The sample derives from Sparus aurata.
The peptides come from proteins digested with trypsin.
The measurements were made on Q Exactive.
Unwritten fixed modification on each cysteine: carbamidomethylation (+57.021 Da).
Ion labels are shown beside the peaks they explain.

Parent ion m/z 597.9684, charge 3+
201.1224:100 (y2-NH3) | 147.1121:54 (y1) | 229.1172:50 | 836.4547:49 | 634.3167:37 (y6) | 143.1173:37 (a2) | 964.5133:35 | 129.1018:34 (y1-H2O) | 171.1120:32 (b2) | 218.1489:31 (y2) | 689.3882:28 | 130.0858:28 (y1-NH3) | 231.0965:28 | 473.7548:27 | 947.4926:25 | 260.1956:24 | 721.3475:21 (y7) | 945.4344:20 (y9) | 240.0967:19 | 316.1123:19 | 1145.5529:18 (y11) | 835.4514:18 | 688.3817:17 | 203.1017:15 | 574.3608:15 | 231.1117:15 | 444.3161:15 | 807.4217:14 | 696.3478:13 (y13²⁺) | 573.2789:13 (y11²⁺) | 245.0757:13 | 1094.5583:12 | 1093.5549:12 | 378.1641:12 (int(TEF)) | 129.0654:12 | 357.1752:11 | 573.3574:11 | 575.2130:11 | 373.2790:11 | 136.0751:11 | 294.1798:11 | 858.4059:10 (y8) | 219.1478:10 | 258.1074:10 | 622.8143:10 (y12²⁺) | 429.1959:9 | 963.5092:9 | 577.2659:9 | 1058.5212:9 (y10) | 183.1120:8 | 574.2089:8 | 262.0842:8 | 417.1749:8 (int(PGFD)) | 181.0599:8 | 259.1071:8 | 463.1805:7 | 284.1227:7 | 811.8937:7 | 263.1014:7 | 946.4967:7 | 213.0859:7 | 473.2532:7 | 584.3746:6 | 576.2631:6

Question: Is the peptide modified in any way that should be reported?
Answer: The answer is no.

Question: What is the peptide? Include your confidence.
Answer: VATEFVSISHSPGFDAK
ID confidence: 99%

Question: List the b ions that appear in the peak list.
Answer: b2.